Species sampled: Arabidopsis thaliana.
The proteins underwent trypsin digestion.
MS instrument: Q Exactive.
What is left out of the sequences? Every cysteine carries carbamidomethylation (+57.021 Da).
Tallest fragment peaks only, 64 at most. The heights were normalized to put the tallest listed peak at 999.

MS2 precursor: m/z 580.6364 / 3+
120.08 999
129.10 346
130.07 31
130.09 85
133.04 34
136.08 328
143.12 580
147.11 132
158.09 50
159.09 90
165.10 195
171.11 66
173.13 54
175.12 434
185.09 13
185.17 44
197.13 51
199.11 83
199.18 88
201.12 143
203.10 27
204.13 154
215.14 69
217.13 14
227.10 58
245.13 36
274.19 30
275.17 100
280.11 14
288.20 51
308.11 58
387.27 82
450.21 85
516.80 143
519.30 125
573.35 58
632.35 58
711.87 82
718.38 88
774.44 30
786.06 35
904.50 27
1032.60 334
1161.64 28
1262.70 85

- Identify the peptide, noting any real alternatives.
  {"GIFCTEPFRIPFAGK": 0.99}

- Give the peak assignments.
  147.11 [y(1)] | 204.13 [y(2)] | 275.17 [y(3)] | 519.30 [y(5)] | 1032.60 [y(9)] | 516.80 [y(9)++] | 1161.64 [y(10)] | 1262.70 [y(11)] | 711.87 [y(12)++] | 171.11 [b(2)] | 129.10 [y(1)-H2O] | 130.09 [y(1)-NH3] | 143.12 [a(2)] | 199.11 [internal EP-CO] | 217.13 [internal PF-CO] | 227.10 [internal EP] | 245.13 [internal PF] | 280.11 [internal FC-CO] | 308.11 [internal FC] | 120.08 [imm F] | 133.04 [imm C(cam)]